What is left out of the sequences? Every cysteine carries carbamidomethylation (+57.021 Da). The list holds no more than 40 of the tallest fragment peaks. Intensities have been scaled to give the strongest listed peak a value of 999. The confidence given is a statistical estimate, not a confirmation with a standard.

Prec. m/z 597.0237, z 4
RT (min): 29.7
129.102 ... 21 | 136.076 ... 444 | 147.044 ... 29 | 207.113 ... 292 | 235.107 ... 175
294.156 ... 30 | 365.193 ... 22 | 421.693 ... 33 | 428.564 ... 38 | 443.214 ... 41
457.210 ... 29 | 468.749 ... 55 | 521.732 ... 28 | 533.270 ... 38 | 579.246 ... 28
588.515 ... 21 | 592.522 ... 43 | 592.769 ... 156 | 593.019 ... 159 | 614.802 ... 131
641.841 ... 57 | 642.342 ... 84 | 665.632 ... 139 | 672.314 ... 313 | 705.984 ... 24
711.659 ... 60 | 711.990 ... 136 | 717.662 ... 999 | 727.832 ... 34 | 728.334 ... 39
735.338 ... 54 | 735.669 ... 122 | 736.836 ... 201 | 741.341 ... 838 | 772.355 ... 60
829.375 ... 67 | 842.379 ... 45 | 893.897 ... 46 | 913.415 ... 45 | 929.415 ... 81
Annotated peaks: y8++ 468.749; y9++ +E 533.270; y10++ +Y 614.802; y11++ +D 672.314; y12++ +E 736.836; y13++ +A 772.355; y14++ +N 829.375; y15++ +E 893.897; y16++ +A 929.415; y17+++ +H 665.632; y19+++ +GV 717.662; y20+++ +A 741.341; b2+ +YA 235.107; b7+ 728.334; b8+ +N 842.379; b8++ 421.693; b9+ +A 913.415; b9++ 457.210; b10++ +E 521.732; b11++ +D 579.246; y1-H2O+ 129.102; y12-H2O++ 727.832; a2+ 207.113; precursor-H2O++++ 592.522; precursor-NH3++++ 592.769; int. GVH 294.156; int. AGVH 365.193; imm(Y) 136.076; precursor-NH3++++ isotope 593.019
Peptide: YAGVHAENAEDYEGRDVFNTK - 99%
Error: -0.5 ppm
Bonds covered: 12 of 20
Precursor neutral mass: 2384.066 Da

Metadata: Fragmentation was done with HCD. The peptides are synthetic standards.